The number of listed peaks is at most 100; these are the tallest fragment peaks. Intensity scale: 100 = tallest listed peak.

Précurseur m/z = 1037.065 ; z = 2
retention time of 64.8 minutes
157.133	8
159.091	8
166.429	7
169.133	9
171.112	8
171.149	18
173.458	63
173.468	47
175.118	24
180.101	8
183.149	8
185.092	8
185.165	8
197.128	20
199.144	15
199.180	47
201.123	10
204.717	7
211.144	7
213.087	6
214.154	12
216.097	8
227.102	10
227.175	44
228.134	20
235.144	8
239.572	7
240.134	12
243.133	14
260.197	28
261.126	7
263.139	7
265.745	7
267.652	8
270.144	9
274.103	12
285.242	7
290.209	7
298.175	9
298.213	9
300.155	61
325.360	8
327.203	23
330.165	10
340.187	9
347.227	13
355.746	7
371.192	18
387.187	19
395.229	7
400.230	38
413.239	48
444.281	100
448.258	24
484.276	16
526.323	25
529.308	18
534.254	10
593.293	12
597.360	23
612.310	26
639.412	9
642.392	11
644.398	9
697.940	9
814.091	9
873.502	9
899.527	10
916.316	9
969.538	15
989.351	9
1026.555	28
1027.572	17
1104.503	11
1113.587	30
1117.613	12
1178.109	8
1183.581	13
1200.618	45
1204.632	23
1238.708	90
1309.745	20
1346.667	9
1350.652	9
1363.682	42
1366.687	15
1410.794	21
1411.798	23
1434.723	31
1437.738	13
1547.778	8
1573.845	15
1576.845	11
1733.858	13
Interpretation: IIIGELAYSSGPNNSLPSIK
Estimated confidence: very strong, 99%
Modified residues: none; Formula: C93H153N23O30; Calculated monoisotopic mass: 2072.1154 Da; Measured neutral mass: 2072.115 Da; Order not shown by the fragments: G4-E5, P12-N14, S15-L16, I19-K20
Peak annotations: 444.281 is y4, 300.155 is internal IGE, 413.239 is internal IIGE, 199.180 is a2, 1200.618 is y12, 227.175 is b2, 1363.682 is y13, 1434.723 is y14, 1113.587 is y11, 260.197 is y2, 1026.555 is y10, 526.323 is b5, 371.192 is internal GELA, 969.538 is y9, 1733.858 is y17, 347.227 is y3, 1183.581 is y12-NH3, 644.398 is y6, 639.412 is b6, 873.502 is b8, 1346.667 is y13-NH3, 298.175 is internal SLP

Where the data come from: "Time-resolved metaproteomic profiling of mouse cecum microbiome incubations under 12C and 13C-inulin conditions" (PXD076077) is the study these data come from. Digestion: trypsin. Note that the data were acquired on Orbitrap Fusion with HCD fragmentation.